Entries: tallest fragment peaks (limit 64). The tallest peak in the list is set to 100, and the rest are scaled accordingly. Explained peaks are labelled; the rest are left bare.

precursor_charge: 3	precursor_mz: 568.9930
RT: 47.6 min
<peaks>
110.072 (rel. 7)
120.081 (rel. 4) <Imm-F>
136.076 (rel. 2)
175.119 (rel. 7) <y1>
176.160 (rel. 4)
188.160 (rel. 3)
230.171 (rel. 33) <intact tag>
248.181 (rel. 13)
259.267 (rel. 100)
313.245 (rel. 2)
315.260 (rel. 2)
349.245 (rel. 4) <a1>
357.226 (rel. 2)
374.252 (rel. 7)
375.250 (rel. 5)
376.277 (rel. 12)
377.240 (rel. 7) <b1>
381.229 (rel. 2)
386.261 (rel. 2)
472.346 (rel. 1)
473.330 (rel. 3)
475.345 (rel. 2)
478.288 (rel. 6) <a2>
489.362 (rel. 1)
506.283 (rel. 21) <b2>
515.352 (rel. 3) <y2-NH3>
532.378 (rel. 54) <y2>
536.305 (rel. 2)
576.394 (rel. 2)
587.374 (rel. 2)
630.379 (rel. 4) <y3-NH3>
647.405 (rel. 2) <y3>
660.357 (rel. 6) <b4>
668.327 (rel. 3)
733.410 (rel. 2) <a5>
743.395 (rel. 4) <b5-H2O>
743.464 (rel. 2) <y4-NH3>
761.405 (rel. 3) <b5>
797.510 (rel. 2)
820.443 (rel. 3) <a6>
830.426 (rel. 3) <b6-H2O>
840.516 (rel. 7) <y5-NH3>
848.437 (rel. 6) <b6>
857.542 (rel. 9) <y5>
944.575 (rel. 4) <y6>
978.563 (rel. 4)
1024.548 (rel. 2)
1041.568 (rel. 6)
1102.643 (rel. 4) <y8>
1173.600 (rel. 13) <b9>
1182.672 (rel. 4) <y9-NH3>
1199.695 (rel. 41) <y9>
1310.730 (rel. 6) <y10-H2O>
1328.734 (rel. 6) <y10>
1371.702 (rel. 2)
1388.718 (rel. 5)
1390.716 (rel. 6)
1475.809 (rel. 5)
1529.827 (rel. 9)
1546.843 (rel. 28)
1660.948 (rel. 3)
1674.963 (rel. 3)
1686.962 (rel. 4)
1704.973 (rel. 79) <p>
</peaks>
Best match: (+229.16)-FEPGTSPLDK(+229.16)R (confidence 99%)
Molecular formula: C71[13C]8H127N17[15N]2O22 | Error: -2.4 ppm | Cleavages seen: 9 of 10 | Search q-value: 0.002 | Protein: Spore photoproduct lyase (splB, P37956) | Protein's organism: Bacillus subtilis | Termini: one end was not made by the enzyme | Stretches of unproven order: P7-L8

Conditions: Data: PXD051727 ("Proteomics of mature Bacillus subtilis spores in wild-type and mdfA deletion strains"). In terms of species, the sample is from Bacillus subtilis PY79. Sample conditions: strain: PY79; material: mature spores; extract: high pH reversed-phase peptide fraction; fraction: 5. Proteolytic enzyme: trypsin. Acquired on Orbitrap Fusion.